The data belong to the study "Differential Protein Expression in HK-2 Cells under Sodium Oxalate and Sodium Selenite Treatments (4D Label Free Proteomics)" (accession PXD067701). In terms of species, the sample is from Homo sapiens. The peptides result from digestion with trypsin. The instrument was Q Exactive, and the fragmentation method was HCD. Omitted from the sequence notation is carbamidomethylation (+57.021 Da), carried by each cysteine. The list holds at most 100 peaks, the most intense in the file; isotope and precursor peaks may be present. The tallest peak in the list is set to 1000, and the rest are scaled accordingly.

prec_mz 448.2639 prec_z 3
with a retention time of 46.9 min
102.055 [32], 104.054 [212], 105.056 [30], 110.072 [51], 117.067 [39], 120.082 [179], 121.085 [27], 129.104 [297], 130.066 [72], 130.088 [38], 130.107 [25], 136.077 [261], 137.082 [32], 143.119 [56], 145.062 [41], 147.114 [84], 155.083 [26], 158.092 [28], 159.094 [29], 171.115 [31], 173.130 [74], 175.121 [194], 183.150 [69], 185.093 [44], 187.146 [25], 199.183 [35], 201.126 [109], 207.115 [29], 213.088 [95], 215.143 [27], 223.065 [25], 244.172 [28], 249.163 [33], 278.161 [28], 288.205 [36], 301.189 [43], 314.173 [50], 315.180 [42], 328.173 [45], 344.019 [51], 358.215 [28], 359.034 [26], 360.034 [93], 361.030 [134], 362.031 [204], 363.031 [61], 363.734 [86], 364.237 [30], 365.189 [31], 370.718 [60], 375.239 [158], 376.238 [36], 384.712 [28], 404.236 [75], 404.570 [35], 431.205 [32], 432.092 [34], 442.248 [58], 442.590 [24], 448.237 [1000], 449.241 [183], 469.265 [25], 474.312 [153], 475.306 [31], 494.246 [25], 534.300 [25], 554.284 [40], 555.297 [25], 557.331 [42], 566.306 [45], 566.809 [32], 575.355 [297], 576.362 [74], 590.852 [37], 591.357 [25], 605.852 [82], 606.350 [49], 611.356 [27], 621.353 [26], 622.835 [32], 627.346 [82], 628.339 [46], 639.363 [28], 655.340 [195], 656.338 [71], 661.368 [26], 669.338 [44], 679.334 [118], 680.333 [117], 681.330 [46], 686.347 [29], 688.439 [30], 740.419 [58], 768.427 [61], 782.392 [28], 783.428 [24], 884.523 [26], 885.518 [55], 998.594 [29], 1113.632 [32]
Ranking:
  TGRPGWLTVSLR | 0.99
Modified residues: none
Precursor mass error: +13.5 ppm
Bond coverage: 9 of 11
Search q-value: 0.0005
Neutral mass: 1341.770 Da
Termini: one end was not made by the enzyme
Order not shown by the fragments: G2-R3, P4-G5
Assignments: 158.092 [b3(2+)]; 159.094 [immonium W]; 175.121 [y1]; 288.205 [y2]; 328.173 [b6(2+)]; 358.215 [y3-17]; 375.239 [y3]; 384.712 [b7(2+)]; 442.248 [p-18(3+)]; 442.590 [p-17(3+)]; 469.265 [b5]; 474.312 [y4]; 555.297 [internal PGWLT]; 557.331 [y5-18]; 575.355 [y5]; 576.362 [y5 M+1]; 621.353 [y11(2+)]; 627.346 [a6]; 655.340 [b6]; 656.338 [b6 M+1]; 688.439 [y6]; 768.427 [b7]